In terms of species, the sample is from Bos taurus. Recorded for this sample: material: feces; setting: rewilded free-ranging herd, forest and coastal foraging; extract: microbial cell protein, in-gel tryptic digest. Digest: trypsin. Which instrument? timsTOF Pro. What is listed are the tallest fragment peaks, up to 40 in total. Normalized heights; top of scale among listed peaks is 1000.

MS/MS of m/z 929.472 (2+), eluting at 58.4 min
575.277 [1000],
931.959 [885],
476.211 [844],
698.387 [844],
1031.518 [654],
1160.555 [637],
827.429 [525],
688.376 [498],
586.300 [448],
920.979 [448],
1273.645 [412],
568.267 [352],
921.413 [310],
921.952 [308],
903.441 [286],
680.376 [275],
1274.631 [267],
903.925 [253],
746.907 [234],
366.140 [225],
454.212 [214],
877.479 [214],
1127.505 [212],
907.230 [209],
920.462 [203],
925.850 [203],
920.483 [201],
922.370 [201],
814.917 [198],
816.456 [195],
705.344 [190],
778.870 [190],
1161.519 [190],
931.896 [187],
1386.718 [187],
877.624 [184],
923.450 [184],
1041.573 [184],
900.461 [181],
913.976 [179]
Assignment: GTAGNALIEGASQLVGEN[+0.9840]R [95%]
Elemental formula: C76H128N24O30
Calculated monoisotopic mass: 1856.9228 Da
Intensity explained: 52%
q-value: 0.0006
Source protein: Fibrinogen beta chain (FGB, P02676)
Protein positions: 354-372
Observed mass: 1856.929 Da
Residues whose order the peaks leave open: G1-A3, G4-A6, G10-A11, S12-Q13, G16-R19
Interpreted peaks:
575.277 [1000] y5,
931.959 [885] none,
476.211 [844] y4,
698.387 [844] b8,
1031.518 [654] y10,
1160.555 [637] y11,
827.429 [525] b9,
688.376 [498] y6,
586.300 [448] none,
920.979 [448] none,
1273.645 [412] y12,
568.267 [352] b7-NH3,
921.413 [310] none,
921.952 [308] none,
903.441 [286] y8,
680.376 [275] b8-H2O,
1274.631 [267] none,
903.925 [253] none,
746.907 [234] none,
366.140 [225] none,
454.212 [214] b6-H2O,
877.479 [214] none,
1127.505 [212] none,
907.230 [209] none,
920.462 [203] p-H2O 2+,
925.850 [203] none,
920.483 [201] none,
922.370 [201] none,
814.917 [198] y16 2+,
816.456 [195] none,
705.344 [190] none,
778.870 [190] none,
1161.519 [190] none,
931.896 [187] none,
1386.718 [187] y13,
877.624 [184] none,
923.450 [184] none,
1041.573 [184] none,
900.461 [181] none,
913.976 [179] none